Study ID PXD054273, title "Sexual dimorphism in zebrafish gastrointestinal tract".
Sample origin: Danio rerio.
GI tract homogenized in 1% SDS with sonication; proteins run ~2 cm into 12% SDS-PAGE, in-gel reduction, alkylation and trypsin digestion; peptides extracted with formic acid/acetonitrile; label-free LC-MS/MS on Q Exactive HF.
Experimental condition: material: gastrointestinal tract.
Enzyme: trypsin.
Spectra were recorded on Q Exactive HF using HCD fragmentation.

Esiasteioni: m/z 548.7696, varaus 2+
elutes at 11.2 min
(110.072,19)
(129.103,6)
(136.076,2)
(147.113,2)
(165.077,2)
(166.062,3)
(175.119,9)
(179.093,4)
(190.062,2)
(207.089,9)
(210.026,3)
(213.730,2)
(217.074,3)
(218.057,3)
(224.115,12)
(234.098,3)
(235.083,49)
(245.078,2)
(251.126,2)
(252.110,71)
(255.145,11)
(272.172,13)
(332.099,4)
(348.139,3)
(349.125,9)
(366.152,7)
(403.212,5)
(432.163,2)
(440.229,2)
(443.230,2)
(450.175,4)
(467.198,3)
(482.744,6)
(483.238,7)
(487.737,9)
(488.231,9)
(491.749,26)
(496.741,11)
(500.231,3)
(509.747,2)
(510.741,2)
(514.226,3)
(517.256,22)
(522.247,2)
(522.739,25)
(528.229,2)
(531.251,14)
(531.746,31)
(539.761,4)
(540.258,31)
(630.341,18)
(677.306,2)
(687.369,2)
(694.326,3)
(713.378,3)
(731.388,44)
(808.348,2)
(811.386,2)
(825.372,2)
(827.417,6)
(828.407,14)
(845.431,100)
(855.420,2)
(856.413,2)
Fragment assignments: 110.072 imm. H; 175.119 y1; 224.115 a2; 234.098 b2-H2O; 235.083 b2-NH3; 252.110 b2; 255.145 y2-NH3; 272.172 y2; 348.139 b3-H2O; 349.125 b3-NH3; 366.152 b3; 403.212 y3; 450.175 b4-NH3; 467.198 b4; 482.744 y8-H2O++; 483.238 y8-NH3++; 491.749 y8++; 500.231 y4-NH3; 517.256 y4; 539.761 precursor-H2O++; 540.258 precursor-NH3++; 630.341 y5; 677.306 b6-NH3; 694.326 b6; 713.378 y6-H2O; 731.388 y6; 808.348 b7-NH3; 825.372 b7; 827.417 y7-H2O; 828.407 y7-NH3; 845.431 y7
Interpretation: NHNTINMPR
Certainty: 99%
Not ruled out: -
Mods: none
Share of listed intensity explained: 75%
Bonds covered: 8 of 8
Protein: Sucrase-isomaltase, intestinal (si, A0AC58HWA7)
Position in protein: 1540-1548
Protein's organism: Danio rerio
Measured neutral mass: 1095.525 Da